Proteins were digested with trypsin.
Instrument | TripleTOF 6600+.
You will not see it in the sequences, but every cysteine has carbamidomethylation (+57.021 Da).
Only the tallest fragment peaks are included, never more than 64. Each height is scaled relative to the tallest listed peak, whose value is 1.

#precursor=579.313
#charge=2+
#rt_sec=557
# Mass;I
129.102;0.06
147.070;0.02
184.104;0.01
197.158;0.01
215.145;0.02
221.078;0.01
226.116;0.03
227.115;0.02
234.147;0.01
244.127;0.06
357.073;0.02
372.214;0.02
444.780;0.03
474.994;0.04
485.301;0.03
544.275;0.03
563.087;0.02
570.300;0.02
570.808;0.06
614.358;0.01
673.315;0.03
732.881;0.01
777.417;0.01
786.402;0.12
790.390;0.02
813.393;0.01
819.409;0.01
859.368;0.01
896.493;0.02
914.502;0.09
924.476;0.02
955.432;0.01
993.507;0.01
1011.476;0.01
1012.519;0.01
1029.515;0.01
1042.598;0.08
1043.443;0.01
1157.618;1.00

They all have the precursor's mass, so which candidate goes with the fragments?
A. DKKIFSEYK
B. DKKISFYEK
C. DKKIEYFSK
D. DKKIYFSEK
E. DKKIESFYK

DKKIEYFSK, option C. Count of matched b and y ions: 6 for A, 6 for B, 11 for C, 6 for D and 8 for E.

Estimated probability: 99%
Annotated peaks:
234.147	y2
544.275	y4
673.315	y5
786.402	y6
914.502	y7
1042.598	y8
244.127	b2
485.301	b4
614.358	b5
777.417	b6
924.476	b7
129.102	y1-H2O
896.493	y7-H2O
226.116	b2-H2O
993.507	b8-H2O
570.300	p-H2O^2
570.808	p-NH3^2
1157.618	p